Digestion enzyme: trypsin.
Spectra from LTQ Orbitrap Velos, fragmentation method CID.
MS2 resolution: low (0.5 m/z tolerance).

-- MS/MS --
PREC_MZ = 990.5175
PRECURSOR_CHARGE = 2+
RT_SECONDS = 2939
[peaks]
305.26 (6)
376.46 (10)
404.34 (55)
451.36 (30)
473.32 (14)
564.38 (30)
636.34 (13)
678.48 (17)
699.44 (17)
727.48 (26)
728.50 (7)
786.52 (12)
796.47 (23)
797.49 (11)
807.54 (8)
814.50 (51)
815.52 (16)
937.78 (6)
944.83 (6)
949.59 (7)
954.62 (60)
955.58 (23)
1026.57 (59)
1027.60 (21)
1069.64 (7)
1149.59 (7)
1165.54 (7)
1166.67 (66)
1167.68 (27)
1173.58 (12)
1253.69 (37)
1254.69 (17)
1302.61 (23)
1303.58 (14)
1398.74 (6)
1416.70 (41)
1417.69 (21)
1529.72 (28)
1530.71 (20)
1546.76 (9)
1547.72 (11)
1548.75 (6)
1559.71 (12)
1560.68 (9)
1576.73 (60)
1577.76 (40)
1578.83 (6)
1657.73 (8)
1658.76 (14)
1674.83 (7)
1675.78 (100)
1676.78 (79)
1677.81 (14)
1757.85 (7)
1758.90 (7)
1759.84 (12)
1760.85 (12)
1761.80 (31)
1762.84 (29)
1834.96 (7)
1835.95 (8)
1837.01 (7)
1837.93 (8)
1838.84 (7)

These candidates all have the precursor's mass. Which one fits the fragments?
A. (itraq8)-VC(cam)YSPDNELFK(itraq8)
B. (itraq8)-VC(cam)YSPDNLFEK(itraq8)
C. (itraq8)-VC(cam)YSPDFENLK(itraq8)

(itraq8)-VC(cam)YSPDFENLK(itraq8), option C. b and y ion matches: 13 for A, 13 for B and 17 for C.

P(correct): 99%
Matched peaks: 1166.67 = y7, 1576.73 = y10, 954.62 = y5, 1026.57 = b6, 404.34 = b1, 814.50 = b4, 1416.70 = y9 or b9, 1577.76 = y10 13C, 1253.69 = y8, 451.36 = y1, 564.38 = b2 or y2, 1529.72 = b10, 1167.68 = y7 13C, 727.48 = b3, 796.47 = b4-H2O, 1302.61 = b8, 955.58 = y5 13C, 1027.60 = b6 13C, 1530.71 = b10 13C, 1254.69 = y8 13C, 699.44 = a3, 678.48 = y3, 815.52 = b4 13C, 1303.58 = b8 13C, 1173.58 = b7, 786.52 = a4, 1559.71 = y10-NH3, 797.49 = b4-H2O 13C, 376.46 = a1, 1560.68 = y10-NH3 13C, 807.54 = y4, 1069.64 = y6, 1149.59 = y7-NH3, 728.50 = b3 13C